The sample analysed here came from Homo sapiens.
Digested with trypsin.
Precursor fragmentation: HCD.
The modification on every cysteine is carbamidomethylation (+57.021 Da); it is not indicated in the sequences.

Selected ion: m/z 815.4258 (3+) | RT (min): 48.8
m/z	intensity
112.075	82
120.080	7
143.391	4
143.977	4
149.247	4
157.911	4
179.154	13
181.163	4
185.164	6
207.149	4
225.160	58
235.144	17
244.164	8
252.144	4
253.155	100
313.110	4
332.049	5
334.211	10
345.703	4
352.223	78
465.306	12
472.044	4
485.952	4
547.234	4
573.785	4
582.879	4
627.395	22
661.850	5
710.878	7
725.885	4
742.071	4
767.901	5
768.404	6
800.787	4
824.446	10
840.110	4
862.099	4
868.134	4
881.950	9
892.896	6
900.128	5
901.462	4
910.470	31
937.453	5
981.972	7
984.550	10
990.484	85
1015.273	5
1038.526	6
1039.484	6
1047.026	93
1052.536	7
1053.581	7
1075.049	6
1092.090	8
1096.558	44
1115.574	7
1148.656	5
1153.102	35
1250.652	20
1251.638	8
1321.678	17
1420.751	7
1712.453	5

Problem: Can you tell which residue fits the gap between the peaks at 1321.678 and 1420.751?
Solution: Here the gap is 99.073, a match for valine (V) with its residue mass of 99.068.

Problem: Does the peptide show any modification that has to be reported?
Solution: Yes (acetylation on the N-terminus).

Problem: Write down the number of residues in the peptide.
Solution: The peptide has 21 residues.

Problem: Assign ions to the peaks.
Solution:
244.164: y2
627.395: y5
984.550: y8
1250.652: y10
1321.678: y11
1420.751: y12
710.878: y12++
767.901: y13++
824.446: y14++
881.950: y15++
990.484: y17++
1047.026: y18++
1096.558: y19++
1153.102: y20++
253.155: b2
352.223: b3
465.306: b4
910.470: b8
901.462: y16-H2O++
981.972: y17-NH3++
235.144: b2-H2O
334.211: b3-H2O
112.075: a1
225.160: a2
768.404: y13++ 13C

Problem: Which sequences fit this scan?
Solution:
* (ac)-PLVLCGDLNVAHEEIDLRNPK (prob. 0.99)

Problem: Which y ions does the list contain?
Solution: y2, y5, y8, y10, y11, y12, y13, y14, y15, y17, y18, y19 and y20.

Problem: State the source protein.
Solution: DNA repair nuclease/redox regulator APEX1 (APEX1, P27695), residues 204 to 224.

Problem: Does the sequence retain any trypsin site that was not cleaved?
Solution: Cleavage was missed after R18, for a total of 1.

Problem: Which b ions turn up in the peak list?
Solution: b2, b3, b4 and b8.